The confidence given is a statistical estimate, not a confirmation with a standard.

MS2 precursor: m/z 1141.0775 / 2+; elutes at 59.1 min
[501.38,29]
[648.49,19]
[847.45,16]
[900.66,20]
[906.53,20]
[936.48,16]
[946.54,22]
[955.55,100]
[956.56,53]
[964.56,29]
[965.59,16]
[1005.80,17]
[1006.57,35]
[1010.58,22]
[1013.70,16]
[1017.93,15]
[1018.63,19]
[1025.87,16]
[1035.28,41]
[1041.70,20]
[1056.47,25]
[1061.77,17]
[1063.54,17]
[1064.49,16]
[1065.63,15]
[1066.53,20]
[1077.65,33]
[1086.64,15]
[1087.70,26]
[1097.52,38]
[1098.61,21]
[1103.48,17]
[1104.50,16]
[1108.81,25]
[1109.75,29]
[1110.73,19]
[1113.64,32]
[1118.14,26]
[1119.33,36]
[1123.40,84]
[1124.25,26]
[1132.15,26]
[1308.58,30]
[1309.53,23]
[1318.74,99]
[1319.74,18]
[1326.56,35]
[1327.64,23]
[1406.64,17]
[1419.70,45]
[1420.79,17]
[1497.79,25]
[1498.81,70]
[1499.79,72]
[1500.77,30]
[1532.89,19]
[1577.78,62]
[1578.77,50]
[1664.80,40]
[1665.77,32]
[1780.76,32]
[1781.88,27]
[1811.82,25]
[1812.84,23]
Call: TGPTIFSPFC[Carbamidomethyl]SMPPLFPTVGK
Conf.: 99%
Modifications: carbamidomethylation on C10; Formula: C107H161N23O28S2; Monoisotopic mass: 2280.1323 Da; Matched intensity: 35%; Bonds covered: 8 of 20; Order not shown by the fragments: T1-P3, T4-I5, P8-S11, P13-L15, P17-K21
Assignments: 501.38 y5+, 648.49 y6+, 906.53 y16++, 955.55 y9+, 956.56 y9+ iso1, 1013.70 y18++, 1086.64 y10+, 1132.15 parent-H2O++, 1308.58 b12-H2O+, 1309.53 b12-H2O+ iso1, 1326.56 b12+, 1327.64 b12+ iso1, 1577.78 y14+, 1578.77 y14+ iso1, 1664.80 y15+, 1665.77 y15+ iso1, 1780.76 b16+, 1781.88 b16+ iso1, 1811.82 y16+, 1812.84 y16+ iso1

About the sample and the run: Experimental condition: run type: standard; material: synthetic tryptic peptide pool. Instrument: Orbitrap Fusion ETD (fragmentation by CID). Expect fragment mass errors of up to 0.5 m/z. The peptides are synthetic standards.